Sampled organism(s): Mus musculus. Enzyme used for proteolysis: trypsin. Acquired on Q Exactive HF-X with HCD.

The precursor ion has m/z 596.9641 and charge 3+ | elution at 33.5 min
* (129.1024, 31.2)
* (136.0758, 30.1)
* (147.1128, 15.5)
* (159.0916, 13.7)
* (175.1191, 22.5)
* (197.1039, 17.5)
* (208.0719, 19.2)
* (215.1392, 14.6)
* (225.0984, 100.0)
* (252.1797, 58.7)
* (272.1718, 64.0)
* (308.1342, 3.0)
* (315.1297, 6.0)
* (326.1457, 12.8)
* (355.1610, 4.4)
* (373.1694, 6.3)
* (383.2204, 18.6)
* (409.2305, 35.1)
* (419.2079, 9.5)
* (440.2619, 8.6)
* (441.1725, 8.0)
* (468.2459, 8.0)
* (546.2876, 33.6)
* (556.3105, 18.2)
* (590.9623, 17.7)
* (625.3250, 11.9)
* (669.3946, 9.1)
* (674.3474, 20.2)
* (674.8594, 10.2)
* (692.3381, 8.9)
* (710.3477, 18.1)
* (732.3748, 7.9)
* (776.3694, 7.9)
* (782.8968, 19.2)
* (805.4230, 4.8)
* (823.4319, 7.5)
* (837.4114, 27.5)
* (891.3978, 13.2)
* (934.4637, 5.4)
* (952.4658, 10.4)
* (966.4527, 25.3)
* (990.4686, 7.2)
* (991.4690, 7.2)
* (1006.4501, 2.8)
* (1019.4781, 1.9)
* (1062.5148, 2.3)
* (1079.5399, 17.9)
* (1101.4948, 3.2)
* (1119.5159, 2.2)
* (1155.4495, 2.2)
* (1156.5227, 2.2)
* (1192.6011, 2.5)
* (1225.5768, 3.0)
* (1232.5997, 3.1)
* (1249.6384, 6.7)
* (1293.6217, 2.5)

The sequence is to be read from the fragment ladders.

With m/z 596.9641 and charge 3+, the precursor has a neutral mass of 1787.870 Da.

Beginning at water plus a proton (19.018), read the y ions from the C-terminus:
y1 175.1191: +156.1013 = R
y2 272.1718: +97.0527 = P
y3 409.2305: +137.0587 = H
y4 546.2876: +137.0571 = H
y5 674.3474: +128.0598 = Q
y6 837.4114: +163.0640 = Y
y7 966.4527: +129.0413 = E
y8 1079.5399: +113.0872 = L/I
y10 1249.6384: +170.0985 = a gap (could be A + V, or G + L/I, in either order)
Difference between MH+ and the last y ion: 539.24 = an unassigned stretch

The b series is read from the N-terminus and starts from a proton (1.007):
b2 225.0984: +224.0911 = a gap (could be H + S, in either order)
b3 326.1457: +101.0473 = T
b4 441.1725: +115.0268 = D
b ion 710.3477: +269.1752 = a gap (could be L/I + R, in either order)
b ion 823.4319: +113.0842 = L/I
b ion 952.4658: +129.0339 = E

b 441.1725 plus y 1249.6384 differs from the neutral mass plus two protons by 99.07 = V

Putting the steps together: {224.0911}TDV{170.0985}LEYQHHPR. This is not a full sequence. L = Leu or Ile.

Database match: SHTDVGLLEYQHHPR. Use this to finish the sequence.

- SH: calculated 224.091, observed 224.0911
- GL: calculated 170.106, observed 170.0985
Whole peptide: calculated 1787.870 Da, measured 1787.870.

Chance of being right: 99%
Annotation: 136.08 [immonium Y], 175.12 [y1], 197.10 [a2], 225.10 [b2], 272.17 [y2], 308.13 [b3-H2O], 326.15 [b3], 373.17 [internal-TDVG], 409.23 [y3], 419.21 [y6^2], 441.17 [b4], 546.29 [y4], 590.96 [precursor-H2O^3], 625.33 [y10^2], 674.35 [y5], 674.86 [y11^2], 692.34 [b7-H2O], 710.35 [b7], 732.37 [y12^2], 782.90 [y13^2], 805.42 [b8-H2O], 823.43 [b8], 837.41 [y6], 934.46 [b9-H2O], 952.47 [b9], 966.45 [y7], 1062.51 [y8-NH3], 1079.54 [y8], 1225.58 [b11-H2O], 1249.64 [y10]